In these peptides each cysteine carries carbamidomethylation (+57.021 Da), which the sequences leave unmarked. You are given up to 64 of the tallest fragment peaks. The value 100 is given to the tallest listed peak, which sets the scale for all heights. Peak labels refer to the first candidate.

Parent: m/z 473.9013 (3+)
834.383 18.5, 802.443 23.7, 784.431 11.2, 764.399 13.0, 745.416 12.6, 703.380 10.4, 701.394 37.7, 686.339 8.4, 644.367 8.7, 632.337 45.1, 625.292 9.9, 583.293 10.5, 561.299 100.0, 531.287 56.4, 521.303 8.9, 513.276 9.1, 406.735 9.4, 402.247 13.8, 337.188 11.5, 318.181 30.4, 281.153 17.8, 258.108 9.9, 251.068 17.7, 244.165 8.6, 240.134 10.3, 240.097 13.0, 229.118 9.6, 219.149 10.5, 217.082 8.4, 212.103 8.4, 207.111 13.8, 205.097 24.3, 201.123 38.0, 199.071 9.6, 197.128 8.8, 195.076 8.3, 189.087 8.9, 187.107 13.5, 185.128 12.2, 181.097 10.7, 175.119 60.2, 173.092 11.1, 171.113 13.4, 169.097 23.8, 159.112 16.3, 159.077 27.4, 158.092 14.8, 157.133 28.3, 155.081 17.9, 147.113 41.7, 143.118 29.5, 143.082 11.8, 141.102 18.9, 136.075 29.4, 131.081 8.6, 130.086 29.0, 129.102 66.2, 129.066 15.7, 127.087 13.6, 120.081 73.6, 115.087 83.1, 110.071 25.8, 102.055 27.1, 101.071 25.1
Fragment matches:
- 101.071: imm. Q
- 102.055: imm. E
- 158.092: y1-NH3
- 159.112: a2
- 169.097: b2-H2O
- 175.119: y1
- 187.107: b2
- 402.247: y3
- 513.276: y4-H2O
- 531.287: y4
- 644.367: y5
- 701.394: y6
- 784.431: y7-CH4SO
Potential peptides:
* VSEQQM[Oxidation]GLENLR [high, 99%]
Chemical formula: C57H98N18O22S; Theoretical neutral mass: 1418.6824 Da; Share of listed intensity explained: 22%; Bond coverage: 6 of 11; Taxon: Chlorella vulgaris

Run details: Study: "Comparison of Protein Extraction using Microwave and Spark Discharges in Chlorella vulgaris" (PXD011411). The sample was obtained from Chlorella vulgaris. Pellets bead-homogenised in TRIS/NaCl/TCEP buffer with CHAPS rinse; acetone precipitation, TCEP reduction, iodoacetamide alkylation, trypsin digestion, C18 stage-tip desalting; nano-LC reversed-phase C18 245 min gradient on Q Exactive, DDA Top10 HCD, label-free. Recorded for this sample: material: whole cells; treatment: spark discharge; extract: pellet; time: directly processed. Peptides were produced with trypsin as the protease. Spectra from Q Exactive, fragmentation method HCD.